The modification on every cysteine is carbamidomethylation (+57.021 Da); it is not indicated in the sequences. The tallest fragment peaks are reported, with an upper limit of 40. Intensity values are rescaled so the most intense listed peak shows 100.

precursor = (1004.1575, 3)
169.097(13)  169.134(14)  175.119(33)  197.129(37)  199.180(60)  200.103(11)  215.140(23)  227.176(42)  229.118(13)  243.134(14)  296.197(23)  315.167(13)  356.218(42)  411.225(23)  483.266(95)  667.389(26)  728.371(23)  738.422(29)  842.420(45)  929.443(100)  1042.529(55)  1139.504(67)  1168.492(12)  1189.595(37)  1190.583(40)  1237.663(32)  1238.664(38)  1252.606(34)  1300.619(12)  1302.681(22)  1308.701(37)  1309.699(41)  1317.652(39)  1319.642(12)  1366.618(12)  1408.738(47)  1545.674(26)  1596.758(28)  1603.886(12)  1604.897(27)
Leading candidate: ASDYAALTEDHNAADPALEAFVAALPPGGR
Match probability: 0.60
Next best: anything else - 0.40
Peak annotations: 175.119 [y1], 483.266 [y5], 667.389 [y7], 738.422 [y8], 1545.674 [b15]

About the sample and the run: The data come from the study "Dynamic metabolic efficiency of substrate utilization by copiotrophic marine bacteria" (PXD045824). Species in the dataset: Alteromonas macleodii and Ruegeria pomeroyi DSS-3. Conditions of this sample: strain: DSS-3; material: cells; medium: acetate. The peptides come from proteins digested with trypsin. Instrument: Orbitrap Fusion.